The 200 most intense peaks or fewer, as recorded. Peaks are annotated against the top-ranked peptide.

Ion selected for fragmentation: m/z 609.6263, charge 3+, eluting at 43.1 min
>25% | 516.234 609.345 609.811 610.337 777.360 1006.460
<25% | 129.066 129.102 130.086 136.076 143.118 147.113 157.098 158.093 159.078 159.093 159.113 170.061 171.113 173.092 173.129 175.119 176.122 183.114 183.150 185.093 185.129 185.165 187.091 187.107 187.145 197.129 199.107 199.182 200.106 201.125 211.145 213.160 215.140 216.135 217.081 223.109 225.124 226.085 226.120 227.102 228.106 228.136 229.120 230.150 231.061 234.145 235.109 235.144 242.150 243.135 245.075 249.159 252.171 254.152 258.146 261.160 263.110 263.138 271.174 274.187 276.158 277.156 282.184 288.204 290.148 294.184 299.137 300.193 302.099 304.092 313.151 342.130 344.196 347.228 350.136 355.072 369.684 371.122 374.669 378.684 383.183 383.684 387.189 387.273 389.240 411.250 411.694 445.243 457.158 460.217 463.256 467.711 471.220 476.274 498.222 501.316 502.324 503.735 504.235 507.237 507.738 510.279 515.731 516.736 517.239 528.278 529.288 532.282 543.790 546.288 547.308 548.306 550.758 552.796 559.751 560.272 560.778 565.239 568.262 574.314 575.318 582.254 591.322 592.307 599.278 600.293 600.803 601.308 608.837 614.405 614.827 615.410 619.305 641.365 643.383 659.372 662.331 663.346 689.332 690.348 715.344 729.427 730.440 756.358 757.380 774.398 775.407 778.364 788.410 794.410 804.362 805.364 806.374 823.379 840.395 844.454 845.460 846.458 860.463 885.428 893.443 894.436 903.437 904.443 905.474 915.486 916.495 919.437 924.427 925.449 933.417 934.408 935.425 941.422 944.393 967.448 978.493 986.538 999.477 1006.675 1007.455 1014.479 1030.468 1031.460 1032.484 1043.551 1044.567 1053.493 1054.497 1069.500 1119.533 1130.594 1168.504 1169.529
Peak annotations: 147.11 y1 +K, 276.16 y2 +E, 389.24 y3 +L, 476.27 y4 +S, 547.31 y5 +A, 662.33 y6 +D, 777.36 y7 +D, 924.43 y8 +F, 1053.49 y9 +E, 1168.50 y10 +D, 216.14 b2 +KS, 445.24 b5 +GTA, 546.29 b6 +T, 659.37 b7 +I, 774.40 b8 +D, 903.44 b9 +E, 129.10 y1-H2O, 130.09 y1-NH3, 258.15 y2-H2O, 529.29 y5-H2O, 199.11 b2-NH3, 528.28 b6-H2O, 641.37 b7-H2O, 757.38 b8-NH3, 885.43 b9-H2O, 1032.48 b10-H2O, 302.10 internal DDA, 387.19 internal DASL, 775.41 b8 M+1, 778.36 y7 M+1, 904.44 b9 M+1, 1054.50 y9 M+1
ID: KSGTATIDEFDDASLEK
Conf.: confident
Formula: C77H123N19O32; Calculated monoisotopic mass: 1825.8582 Da; Share of listed intensity explained: 19%; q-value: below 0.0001; Neutral mass: 1825.857 Da

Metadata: Sampled organism(s): Maribacter sp. MAR_2009_72. The study asks how particle-associated Maribacter strains degrade laminarin without a canonical polysaccharide utilization locus. Maribacter sp. MAR_2009_72 was grown on limiting casamino acids alone or with added laminarin, glucose or galactose, in triplicate cultures, and whole-cell proteomes were compared. Sample details: strain: MAR_2009_72 (DSM 29384); material: cells; medium: HaHa_100V with 0.3 g/L casamino acids; treatment: galactose; dose: 2 g/L; time: harvest at OD600 0.25. Proteins were proteolysed with trypsin. Recorded with HCD fragmentation (instrument: Q Exactive HF).